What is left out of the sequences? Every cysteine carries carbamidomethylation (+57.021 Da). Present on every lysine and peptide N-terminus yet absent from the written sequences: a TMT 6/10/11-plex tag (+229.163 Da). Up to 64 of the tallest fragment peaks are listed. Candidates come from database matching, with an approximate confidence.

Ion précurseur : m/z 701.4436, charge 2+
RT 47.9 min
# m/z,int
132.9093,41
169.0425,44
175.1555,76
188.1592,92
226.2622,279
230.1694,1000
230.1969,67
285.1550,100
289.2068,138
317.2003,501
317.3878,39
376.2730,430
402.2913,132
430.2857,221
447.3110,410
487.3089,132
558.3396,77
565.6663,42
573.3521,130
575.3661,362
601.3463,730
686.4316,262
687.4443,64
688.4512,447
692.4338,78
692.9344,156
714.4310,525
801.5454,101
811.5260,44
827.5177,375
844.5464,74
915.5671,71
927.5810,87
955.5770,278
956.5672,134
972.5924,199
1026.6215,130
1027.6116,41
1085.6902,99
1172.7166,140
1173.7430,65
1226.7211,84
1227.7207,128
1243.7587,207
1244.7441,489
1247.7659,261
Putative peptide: SLGNILQAK
Certainty: high, 99%
Modifications: only the fixed ones | Mass error: -2.2 ppm | Intensity explained: 75% | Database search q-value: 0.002 | From protein: Treacle protein (TCOF1, Q13428) | Protein positions: 571-579 | Taxon: Homo sapiens
Fragment matches: {"tag ion": 230.1694, "internal-LGN": 285.1550, "a1": 289.2068, "b1": 317.2003, "y1": 376.2730, "a2": 402.2913, "b2": 430.2857, "y2": 447.3110, "b3": 487.3089, "y3-NH3": 558.3396, "a4": 573.3521, "y3": 575.3661, "b4": 601.3463, "a5": 686.4316, "y4": 688.4512, "precursor-H2O^2+": 692.4338, "precursor-NH3^2+": 692.9344, "b5": 714.4310, "y5": 801.5454, "b6": 827.5177, "y6": 915.5671, "a7": 927.5810, "b7": 955.5770, "y7": 972.5924, "b8": 1026.6215, "y8": 1085.6902}

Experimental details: In terms of species, the sample is from Homo sapiens. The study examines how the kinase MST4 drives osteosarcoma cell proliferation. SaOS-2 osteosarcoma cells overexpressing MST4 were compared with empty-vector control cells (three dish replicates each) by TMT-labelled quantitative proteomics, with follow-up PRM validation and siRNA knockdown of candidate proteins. Sample details: strain: SaOS-2; material: osteosarcoma cells; tmt mix: MST4 overexpression and empty vector control, three replicates each. The digestion used trypsin. For these measurements the instrument was Orbitrap Fusion and fragmentation was done by HCD.